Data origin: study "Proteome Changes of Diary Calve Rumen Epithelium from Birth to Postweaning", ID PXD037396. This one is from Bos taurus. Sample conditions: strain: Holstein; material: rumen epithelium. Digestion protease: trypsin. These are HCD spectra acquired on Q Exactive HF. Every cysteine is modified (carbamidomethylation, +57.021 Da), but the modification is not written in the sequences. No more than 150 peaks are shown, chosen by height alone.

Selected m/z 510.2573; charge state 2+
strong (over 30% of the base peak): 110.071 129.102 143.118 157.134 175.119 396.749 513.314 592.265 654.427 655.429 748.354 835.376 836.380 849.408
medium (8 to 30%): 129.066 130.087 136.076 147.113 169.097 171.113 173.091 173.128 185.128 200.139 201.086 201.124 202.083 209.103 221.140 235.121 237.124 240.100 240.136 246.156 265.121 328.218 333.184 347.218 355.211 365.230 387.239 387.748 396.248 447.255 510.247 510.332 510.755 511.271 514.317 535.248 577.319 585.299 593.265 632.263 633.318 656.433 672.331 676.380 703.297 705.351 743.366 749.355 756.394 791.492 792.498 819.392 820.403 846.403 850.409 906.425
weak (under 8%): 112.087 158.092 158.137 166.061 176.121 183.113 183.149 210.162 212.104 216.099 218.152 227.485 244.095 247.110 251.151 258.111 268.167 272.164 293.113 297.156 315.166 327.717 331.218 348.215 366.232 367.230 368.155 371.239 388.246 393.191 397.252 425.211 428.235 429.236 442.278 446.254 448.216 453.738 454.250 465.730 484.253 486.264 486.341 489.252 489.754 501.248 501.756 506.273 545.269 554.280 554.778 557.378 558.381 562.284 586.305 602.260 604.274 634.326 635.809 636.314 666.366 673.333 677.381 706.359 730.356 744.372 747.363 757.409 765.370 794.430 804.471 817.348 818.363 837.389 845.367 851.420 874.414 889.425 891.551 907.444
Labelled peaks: Imm-R-NH3 112.087, y1-NH3 158.092, a2 173.128, y1 175.119, y1 isotope 176.121, b2-H2O 183.113, b2 201.124, y2 246.156, b3-H2O 297.156, b3 315.166, y3 333.184, y4 448.216, precursor-H2O++ 501.248, precursor-NH3++ 501.756, y5 535.248, y6 592.265, y6 isotope 593.265, y7 705.351, y7 isotope 706.359, y8 819.392, y8 isotope 820.403, y9 906.425
Assignment: ISNIGSN[Deamidated]SAR (0.90)
Chemical formula: C40H70N14O17
Intensity explained: 14%
Backbone bonds with an ion: 9 of 9
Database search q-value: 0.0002
Taxon: Bos taurus
Precursor neutral mass: 1018.500 Da
Residues whose order the peaks leave open: none